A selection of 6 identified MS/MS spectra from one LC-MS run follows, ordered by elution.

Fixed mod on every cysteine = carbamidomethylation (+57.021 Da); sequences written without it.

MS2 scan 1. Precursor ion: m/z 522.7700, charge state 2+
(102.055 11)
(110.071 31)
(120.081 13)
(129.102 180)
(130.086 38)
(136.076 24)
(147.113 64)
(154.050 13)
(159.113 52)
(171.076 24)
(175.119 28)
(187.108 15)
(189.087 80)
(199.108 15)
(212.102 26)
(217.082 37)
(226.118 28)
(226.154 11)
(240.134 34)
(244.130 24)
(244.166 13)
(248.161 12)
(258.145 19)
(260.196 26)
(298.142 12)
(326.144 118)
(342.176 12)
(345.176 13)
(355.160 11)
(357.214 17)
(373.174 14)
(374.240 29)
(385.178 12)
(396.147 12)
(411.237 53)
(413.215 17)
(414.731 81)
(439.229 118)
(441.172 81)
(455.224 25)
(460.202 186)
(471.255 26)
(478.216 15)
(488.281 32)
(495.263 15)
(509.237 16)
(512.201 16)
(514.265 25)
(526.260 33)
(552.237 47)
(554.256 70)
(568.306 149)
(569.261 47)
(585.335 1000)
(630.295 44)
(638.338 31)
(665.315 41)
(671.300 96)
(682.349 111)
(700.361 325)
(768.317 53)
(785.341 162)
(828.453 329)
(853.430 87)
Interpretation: SEKDPNNIK
Estimated confidence: near certain
Runners-up: n/a
Precursor mass error: +0.7 ppm | Observed mass: 1043.525 Da
Assignments:
(102.055 11) "immonium E"
(110.071 31) "unknown"
(120.081 13) "unknown"
(129.102 180) "y(1)-H2O"
(130.086 38) "y(1)-NH3"
(136.076 24) "unknown"
(147.113 64) "y(1)"
(154.050 13) "unknown"
(159.113 52) "unknown"
(171.076 24) "unknown"
(175.119 28) "unknown"
(187.108 15) "unknown"
(189.087 80) "a(2)"
(199.108 15) "unknown"
(212.102 26) "int. PN"
(217.082 37) "b(2)"
(226.118 28) "unknown"
(226.154 11) "unknown"
(240.134 34) "int. EK-H2O"
(244.130 24) "int. KD"
(244.166 13) "unknown"
(248.161 12) "unknown"
(258.145 19) "int. EK"
(260.196 26) "y(2)"
(298.142 12) "unknown"
(326.144 118) "int. PNN"
(342.176 12) "int. NNI"
(345.176 13) "b(3)"
(355.160 11) "int. EKD-H2O"
(357.214 17) "y(3)-NH3"
(373.174 14) "int. EKD"
(374.240 29) "y(3)"
(385.178 12) "unknown"
(396.147 12) "unknown"
(411.237 53) "unknown"
(413.215 17) "unknown"
(414.731 81) "y(7)^2"
(439.229 118) "int. PNNI"
(441.172 81) "int. DPNN"
(455.224 25) "int. KDPN"
(460.202 186) "b(4)"
(471.255 26) "y(4)-NH3"
(478.216 15) "unknown"
(488.281 32) "y(4)"
(495.263 15) "unknown"
(509.237 16) "unknown"
(512.201 16) "unknown"
(514.265 25) "unknown"
(526.260 33) "unknown"
(552.237 47) "unknown"
(554.256 70) "unknown"
(568.306 149) "y(5)-NH3"
(569.261 47) "unknown"
(585.335 1000) "y(5)"
(630.295 44) "unknown"
(638.338 31) "unknown"
(665.315 41) "unknown"
(671.300 96) "b(6)"
(682.349 111) "y(6)-H2O"
(700.361 325) "y(6)"
(768.317 53) "b(7)-NH3"
(785.341 162) "b(7)"
(828.453 329) "y(7)"
(853.430 87) "unknown"

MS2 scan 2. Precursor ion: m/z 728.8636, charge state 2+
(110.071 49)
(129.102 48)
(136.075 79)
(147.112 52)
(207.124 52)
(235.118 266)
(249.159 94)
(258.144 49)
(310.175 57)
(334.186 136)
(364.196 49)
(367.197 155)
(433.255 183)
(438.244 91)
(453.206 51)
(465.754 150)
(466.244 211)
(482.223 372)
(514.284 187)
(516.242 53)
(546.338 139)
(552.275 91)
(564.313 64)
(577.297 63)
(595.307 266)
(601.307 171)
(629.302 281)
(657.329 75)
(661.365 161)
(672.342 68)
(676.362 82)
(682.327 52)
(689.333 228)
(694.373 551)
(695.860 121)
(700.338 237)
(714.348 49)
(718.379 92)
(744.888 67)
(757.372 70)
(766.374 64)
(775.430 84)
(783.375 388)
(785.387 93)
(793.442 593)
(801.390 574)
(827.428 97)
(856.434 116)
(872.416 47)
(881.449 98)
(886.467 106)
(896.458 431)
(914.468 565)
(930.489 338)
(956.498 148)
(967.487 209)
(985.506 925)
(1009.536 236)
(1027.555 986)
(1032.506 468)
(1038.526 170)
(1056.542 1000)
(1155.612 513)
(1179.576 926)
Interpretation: YIFTELHVYDR isolated at M+1
Estimated confidence: near certain
Runners-up: n/a
Observed mass: 1455.713 Da (M+1 peak)
Assignments:
(110.071 49) "immonium H"
(129.102 48) "unknown"
(136.075 79) "immonium Y"
(147.112 52) "unknown"
(207.124 52) "unknown"
(235.118 266) "unknown"
(249.159 94) "a(2)"
(258.144 49) "unknown"
(310.175 57) "unknown"
(334.186 136) "unknown"
(364.196 49) "unknown"
(367.197 155) "unknown"
(433.255 183) "unknown"
(438.244 91) "unknown"
(453.206 51) "y(3)"
(465.754 150) "unknown"
(466.244 211) "unknown"
(482.223 372) "unknown"
(514.284 187) "unknown"
(516.242 53) "unknown"
(546.338 139) "unknown"
(552.275 91) "y(4)"
(564.313 64) "unknown"
(577.297 63) "unknown"
(595.307 266) "unknown"
(601.307 171) "unknown"
(629.302 281) "unknown"
(657.329 75) "unknown"
(661.365 161) "unknown"
(672.342 68) "unknown"
(676.362 82) "unknown"
(682.327 52) "unknown"
(689.333 228) "y(5)"
(694.373 551) "unknown"
(695.860 121) "unknown"
(700.338 237) "unknown"
(714.348 49) "unknown"
(718.379 92) "unknown"
(744.888 67) "unknown"
(757.372 70) "unknown"
(766.374 64) "unknown"
(775.430 84) "unknown"
(783.375 388) "unknown"
(785.387 93) "y(6)-NH3"
(793.442 593) "unknown"
(801.390 574) "unknown"
(827.428 97) "unknown"
(856.434 116) "unknown"
(872.416 47) "unknown"
(881.449 98) "unknown"
(886.467 106) "unknown"
(896.458 431) "unknown"
(914.468 565) "unknown"
(930.489 338) "unknown"
(956.498 148) "unknown"
(967.487 209) "unknown"
(985.506 925) "b(8)-H2O"
(1009.536 236) "unknown"
(1027.555 986) "unknown"
(1032.506 468) "y(8)"
(1038.526 170) "unknown"
(1056.542 1000) "unknown"
(1155.612 513) "unknown"
(1179.576 926) "y(9)"

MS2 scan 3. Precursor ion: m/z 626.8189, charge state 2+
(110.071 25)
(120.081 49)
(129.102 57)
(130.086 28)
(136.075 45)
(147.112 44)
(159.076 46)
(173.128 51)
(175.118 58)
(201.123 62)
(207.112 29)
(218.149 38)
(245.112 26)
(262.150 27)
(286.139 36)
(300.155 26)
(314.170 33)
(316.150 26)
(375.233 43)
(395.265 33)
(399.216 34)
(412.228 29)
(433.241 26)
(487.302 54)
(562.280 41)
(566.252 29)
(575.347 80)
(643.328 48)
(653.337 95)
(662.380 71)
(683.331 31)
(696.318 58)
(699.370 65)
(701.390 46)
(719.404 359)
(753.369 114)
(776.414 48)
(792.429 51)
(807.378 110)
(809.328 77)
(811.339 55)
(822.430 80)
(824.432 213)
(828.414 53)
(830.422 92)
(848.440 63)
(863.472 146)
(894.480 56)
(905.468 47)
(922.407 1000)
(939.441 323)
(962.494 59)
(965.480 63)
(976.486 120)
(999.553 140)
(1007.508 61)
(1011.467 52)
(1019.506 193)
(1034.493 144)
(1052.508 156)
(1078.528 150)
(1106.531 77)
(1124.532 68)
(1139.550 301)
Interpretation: LSLDAAVDDIAK + a sodium ion in place of a proton (+21.982 Da) (site open)
Estimated confidence: very likely
Runners-up: n/a
Observed mass: 1251.623 Da
Assignments:
(110.071 25) "unknown"
(120.081 49) "unknown"
(129.102 57) "y(1)-H2O"
(130.086 28) "y(1)-NH3"
(136.075 45) "unknown"
(147.112 44) "y(1)"
(159.076 46) "unknown"
(173.128 51) "a(2)"
(175.118 58) "unknown"
(201.123 62) "b(2)"
(207.112 29) "unknown"
(218.149 38) "y(2)"
(245.112 26) "unknown"
(262.150 27) "unknown"
(286.139 36) "unknown"
(300.155 26) "int. LDA"
(314.170 33) "unknown"
(316.150 26) "int. SLD"
(375.233 43) "unknown"
(395.265 33) "unknown"
(399.216 34) "unknown"
(412.228 29) "unknown"
(433.241 26) "unknown"
(487.302 54) "unknown"
(562.280 41) "unknown"
(566.252 29) "unknown"
(575.347 80) "unknown"
(643.328 48) "unknown"
(653.337 95) "unknown"
(662.380 71) "unknown"
(683.331 31) "unknown"
(696.318 58) "unknown"
(699.370 65) "unknown"
(701.390 46) "unknown"
(719.404 359) "unknown"
(753.369 114) "y(7)"
(776.414 48) "unknown"
(792.429 51) "unknown"
(807.378 110) "b(8)"
(809.328 77) "unknown"
(811.339 55) "unknown"
(822.430 80) "unknown"
(824.432 213) "unknown"
(828.414 53) "unknown"
(830.422 92) "unknown"
(848.440 63) "unknown"
(863.472 146) "unknown"
(894.480 56) "unknown"
(905.468 47) "unknown"
(922.407 1000) "b(9)"
(939.441 323) "y(9)"
(962.494 59) "unknown"
(965.480 63) "unknown"
(976.486 120) "unknown"
(999.553 140) "unknown"
(1007.508 61) "unknown"
(1011.467 52) "unknown"
(1019.506 193) "unknown"
(1034.493 144) "unknown"
(1052.508 156) "y(10)"
(1078.528 150) "a(11)"
(1106.531 77) "b(11)"
(1124.532 68) "unknown"
(1139.550 301) "y(11)"

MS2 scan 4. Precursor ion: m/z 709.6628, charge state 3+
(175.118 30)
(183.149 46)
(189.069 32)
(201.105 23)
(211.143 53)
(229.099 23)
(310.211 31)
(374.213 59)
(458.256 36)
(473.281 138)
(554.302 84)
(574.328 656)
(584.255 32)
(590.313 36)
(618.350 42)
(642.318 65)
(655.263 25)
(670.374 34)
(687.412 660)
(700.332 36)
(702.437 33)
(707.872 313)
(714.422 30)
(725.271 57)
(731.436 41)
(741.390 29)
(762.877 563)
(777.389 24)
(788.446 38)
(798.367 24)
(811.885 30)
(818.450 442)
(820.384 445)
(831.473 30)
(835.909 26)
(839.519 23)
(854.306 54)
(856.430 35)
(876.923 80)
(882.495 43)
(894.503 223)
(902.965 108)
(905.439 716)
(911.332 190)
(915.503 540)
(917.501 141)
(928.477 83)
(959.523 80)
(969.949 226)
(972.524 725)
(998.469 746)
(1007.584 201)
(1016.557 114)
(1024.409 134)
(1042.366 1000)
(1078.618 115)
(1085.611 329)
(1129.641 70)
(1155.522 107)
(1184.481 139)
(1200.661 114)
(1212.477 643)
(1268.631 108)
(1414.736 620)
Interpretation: MGEGLDSNTDIGPMITVQAR with a sodium ion in place of a proton (+21.982 Da); the site is not settled
Estimated confidence: very likely
Runners-up: n/a
Observed mass: 2125.967 Da
Assignments:
(175.118 30) "y(1)"
(183.149 46) "unknown"
(189.069 32) "b(2)"
(201.105 23) "int. PM-CO"
(211.143 53) "unknown"
(229.099 23) "int. PM"
(310.211 31) "unknown"
(374.213 59) "y(3)"
(458.256 36) "y(8)^2"
(473.281 138) "y(4)"
(554.302 84) "unknown"
(574.328 656) "y(5)"
(584.255 32) "unknown"
(590.313 36) "unknown"
(618.350 42) "unknown"
(642.318 65) "unknown"
(655.263 25) "unknown"
(670.374 34) "unknown"
(687.412 660) "y(6)"
(700.332 36) "unknown"
(702.437 33) "unknown"
(707.872 313) "unknown"
(714.422 30) "unknown"
(725.271 57) "unknown"
(731.436 41) "unknown"
(741.390 29) "unknown"
(762.877 563) "unknown"
(777.389 24) "unknown"
(788.446 38) "unknown"
(798.367 24) "unknown"
(811.885 30) "unknown"
(818.450 442) "y(7)"
(820.384 445) "y(15)^2"
(831.473 30) "unknown"
(835.909 26) "unknown"
(839.519 23) "unknown"
(854.306 54) "unknown"
(856.430 35) "unknown"
(876.923 80) "y(16)^2"
(882.495 43) "unknown"
(894.503 223) "unknown"
(902.965 108) "unknown"
(905.439 716) "y(17)^2"
(911.332 190) "unknown"
(915.503 540) "y(8)"
(917.501 141) "unknown"
(928.477 83) "unknown"
(959.523 80) "unknown"
(969.949 226) "unknown"
(972.524 725) "y(9)"
(998.469 746) "y(19)^2"
(1007.584 201) "unknown"
(1016.557 114) "unknown"
(1024.409 134) "unknown"
(1042.366 1000) "b(10)"
(1078.618 115) "unknown"
(1085.611 329) "y(10)"
(1129.641 70) "unknown"
(1155.522 107) "unknown"
(1184.481 139) "a(12)"
(1200.661 114) "unknown"
(1212.477 643) "b(12)"
(1268.631 108) "unknown"
(1414.736 620) "unknown"

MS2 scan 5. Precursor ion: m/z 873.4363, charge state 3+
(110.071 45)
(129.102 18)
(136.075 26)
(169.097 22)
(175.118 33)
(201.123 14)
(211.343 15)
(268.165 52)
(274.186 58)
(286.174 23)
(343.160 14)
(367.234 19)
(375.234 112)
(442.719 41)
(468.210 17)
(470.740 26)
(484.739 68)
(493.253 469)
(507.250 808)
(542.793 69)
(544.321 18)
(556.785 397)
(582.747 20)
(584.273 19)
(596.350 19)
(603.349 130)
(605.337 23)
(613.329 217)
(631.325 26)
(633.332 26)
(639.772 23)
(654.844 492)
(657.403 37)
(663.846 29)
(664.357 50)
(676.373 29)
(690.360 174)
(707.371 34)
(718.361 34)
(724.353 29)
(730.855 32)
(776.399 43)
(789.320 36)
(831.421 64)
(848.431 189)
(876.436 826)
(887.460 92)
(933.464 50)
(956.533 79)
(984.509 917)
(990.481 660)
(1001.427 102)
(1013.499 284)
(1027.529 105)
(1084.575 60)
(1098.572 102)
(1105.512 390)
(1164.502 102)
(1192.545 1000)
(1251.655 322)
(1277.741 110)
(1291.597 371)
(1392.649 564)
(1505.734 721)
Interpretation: RYEALGWHVLTVSN[Deamidated]GNTDIDSIR isolated at M+1
Estimated confidence: very likely
Runners-up: n/a
Observed mass: 2617.287 Da (M+1 peak)
Assignments:
(110.071 45) "immonium H"
(129.102 18) "unknown"
(136.075 26) "immonium Y"
(169.097 22) "unknown"
(175.118 33) "y(1)"
(201.123 14) "int. TV"
(211.343 15) "unknown"
(268.165 52) "unknown"
(274.186 58) "unknown"
(286.174 23) "unknown"
(343.160 14) "unknown"
(367.234 19) "unknown"
(375.234 112) "y(3)"
(442.719 41) "unknown"
(468.210 17) "unknown"
(470.740 26) "unknown"
(484.739 68) "unknown"
(493.253 469) "unknown"
(507.250 808) "b(8)^2"
(542.793 69) "unknown"
(544.321 18) "unknown"
(556.785 397) "b(9)^2"
(582.747 20) "unknown"
(584.273 19) "unknown"
(596.350 19) "unknown"
(603.349 130) "y(5)"
(605.337 23) "a(5)"
(613.329 217) "b(10)^2"
(631.325 26) "unknown"
(633.332 26) "b(5)"
(639.772 23) "unknown"
(654.844 492) "b(11)-H2O^2"
(657.403 37) "unknown"
(663.846 29) "b(11)^2"
(664.357 50) "unknown"
(676.373 29) "unknown"
(690.360 174) "b(6)"
(707.371 34) "unknown"
(718.361 34) "y(6)"
(724.353 29) "unknown"
(730.855 32) "unknown"
(776.399 43) "unknown"
(789.320 36) "unknown"
(831.421 64) "unknown"
(848.431 189) "unknown"
(876.436 826) "b(7)"
(887.460 92) "unknown"
(933.464 50) "y(8)"
(956.533 79) "unknown"
(984.509 917) "unknown"
(990.481 660) "y(9)"
(1001.427 102) "unknown"
(1013.499 284) "b(8)"
(1027.529 105) "unknown"
(1084.575 60) "unknown"
(1098.572 102) "unknown"
(1105.512 390) "y(10)"
(1164.502 102) "unknown"
(1192.545 1000) "y(11)"
(1251.655 322) "unknown"
(1277.741 110) "unknown"
(1291.597 371) "y(12)"
(1392.649 564) "y(13)"
(1505.734 721) "y(14)"

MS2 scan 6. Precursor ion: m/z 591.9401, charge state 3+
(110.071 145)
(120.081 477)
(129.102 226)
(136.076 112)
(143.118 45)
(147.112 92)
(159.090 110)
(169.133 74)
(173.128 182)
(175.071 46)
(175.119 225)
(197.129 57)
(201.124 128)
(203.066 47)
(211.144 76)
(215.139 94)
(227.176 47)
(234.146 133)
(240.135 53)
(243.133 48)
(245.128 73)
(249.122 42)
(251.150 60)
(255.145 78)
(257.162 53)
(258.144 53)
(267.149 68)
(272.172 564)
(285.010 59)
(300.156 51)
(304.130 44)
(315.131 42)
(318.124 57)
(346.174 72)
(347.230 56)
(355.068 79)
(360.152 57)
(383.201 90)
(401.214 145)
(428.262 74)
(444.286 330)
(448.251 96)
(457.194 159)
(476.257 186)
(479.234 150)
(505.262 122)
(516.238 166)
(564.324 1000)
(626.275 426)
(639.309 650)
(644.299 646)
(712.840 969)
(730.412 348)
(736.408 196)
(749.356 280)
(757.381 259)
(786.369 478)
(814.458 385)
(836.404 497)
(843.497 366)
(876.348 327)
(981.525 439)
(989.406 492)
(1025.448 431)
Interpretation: SDFFGEQALLQDEPR plus a sodium ion in place of a proton (+21.982 Da), site not determined
Estimated confidence: very likely
Runners-up: n/a
Observed mass: 1772.798 Da
Assignments:
(110.071 145) "unknown"
(120.081 477) "immonium F"
(129.102 226) "unknown"
(136.076 112) "unknown"
(143.118 45) "unknown"
(147.112 92) "unknown"
(159.090 110) "unknown"
(169.133 74) "unknown"
(173.128 182) "unknown"
(175.071 46) "a(2)"
(175.119 225) "y(1)"
(197.129 57) "unknown"
(201.124 128) "unknown"
(203.066 47) "b(2)"
(211.144 76) "unknown"
(215.139 94) "unknown"
(227.176 47) "unknown"
(234.146 133) "unknown"
(240.135 53) "unknown"
(243.133 48) "unknown"
(245.128 73) "unknown"
(249.122 42) "unknown"
(251.150 60) "unknown"
(255.145 78) "y(2)-NH3"
(257.162 53) "unknown"
(258.144 53) "unknown"
(267.149 68) "unknown"
(272.172 564) "y(2)"
(285.010 59) "unknown"
(300.156 51) "unknown"
(304.130 44) "unknown"
(315.131 42) "unknown"
(318.124 57) "unknown"
(346.174 72) "unknown"
(347.230 56) "unknown"
(355.068 79) "unknown"
(360.152 57) "unknown"
(383.201 90) "y(3)-H2O"
(401.214 145) "y(3)"
(428.262 74) "unknown"
(444.286 330) "unknown"
(448.251 96) "unknown"
(457.194 159) "unknown"
(476.257 186) "unknown"
(479.234 150) "unknown"
(505.262 122) "unknown"
(516.238 166) "y(4)"
(564.324 1000) "unknown"
(626.275 426) "unknown"
(639.309 650) "y(11)^2"
(644.299 646) "y(5)"
(712.840 969) "y(12)^2"
(730.412 348) "unknown"
(736.408 196) "unknown"
(749.356 280) "unknown"
(757.381 259) "y(6)"
(786.369 478) "y(13)^2"
(814.458 385) "unknown"
(836.404 497) "unknown"
(843.497 366) "unknown"
(876.348 327) "unknown"
(981.525 439) "unknown"
(989.406 492) "unknown"
(1025.448 431) "unknown"

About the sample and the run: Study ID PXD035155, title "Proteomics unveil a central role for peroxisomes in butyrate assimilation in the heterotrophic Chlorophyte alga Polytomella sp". This one is from Polytomella sp. SAG 198.80. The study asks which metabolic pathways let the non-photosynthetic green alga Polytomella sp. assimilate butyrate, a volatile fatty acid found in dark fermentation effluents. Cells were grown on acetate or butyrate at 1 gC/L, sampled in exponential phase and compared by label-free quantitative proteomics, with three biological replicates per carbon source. Sample conditions: strain: SAG 198.80; material: cells; medium: HBP medium with butyrate (1 gC/L); time: exponential growth phase. Proteolysis: trypsin. Measurements were performed with Q Exactive HF as the instrument.